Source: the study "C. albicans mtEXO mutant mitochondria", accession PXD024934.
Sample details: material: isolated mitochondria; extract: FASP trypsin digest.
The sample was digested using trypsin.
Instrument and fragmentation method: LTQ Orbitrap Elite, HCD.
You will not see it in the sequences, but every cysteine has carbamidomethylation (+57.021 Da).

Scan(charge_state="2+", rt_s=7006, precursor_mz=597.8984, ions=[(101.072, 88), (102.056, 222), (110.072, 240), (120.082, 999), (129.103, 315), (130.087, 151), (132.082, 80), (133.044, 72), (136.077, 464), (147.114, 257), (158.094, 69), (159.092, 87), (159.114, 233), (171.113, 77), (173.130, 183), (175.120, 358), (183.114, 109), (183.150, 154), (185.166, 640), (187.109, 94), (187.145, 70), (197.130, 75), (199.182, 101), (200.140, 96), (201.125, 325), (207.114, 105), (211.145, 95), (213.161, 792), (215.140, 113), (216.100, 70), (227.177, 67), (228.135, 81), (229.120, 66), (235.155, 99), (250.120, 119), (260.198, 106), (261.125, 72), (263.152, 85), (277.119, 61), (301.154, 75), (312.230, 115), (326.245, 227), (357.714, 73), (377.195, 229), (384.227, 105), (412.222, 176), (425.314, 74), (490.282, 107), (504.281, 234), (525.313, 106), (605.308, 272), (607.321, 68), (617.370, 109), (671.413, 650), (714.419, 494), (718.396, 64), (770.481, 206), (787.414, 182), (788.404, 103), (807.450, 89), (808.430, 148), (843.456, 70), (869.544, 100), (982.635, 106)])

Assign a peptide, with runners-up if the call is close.
  LVLVVPGSGLIK: 99%

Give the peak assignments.
  147.114 y1 +K
  260.198 y2 +I
  671.413 y7
  770.481 y8 +V
  869.544 y9 +V
  982.635 y10 +L
  213.161 b2 +LV
  326.245 b3 +L
  425.314 b4 +V
  129.103 y1-H2O
  130.087 y1-NH3
  185.166 a2
  312.230 internal-VLV
  412.222 internal-PGSGL

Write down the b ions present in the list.
b2, b3 and b4.

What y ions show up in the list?
y1, y2, y7, y8, y9 and y10.

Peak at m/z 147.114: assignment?
m/z 147.114 is y1: the last residue (K), charge 1+.

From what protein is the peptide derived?
3-isopropylmalate dehydratase (LEU1, A0A1D8PRP8), residues 380 to 391.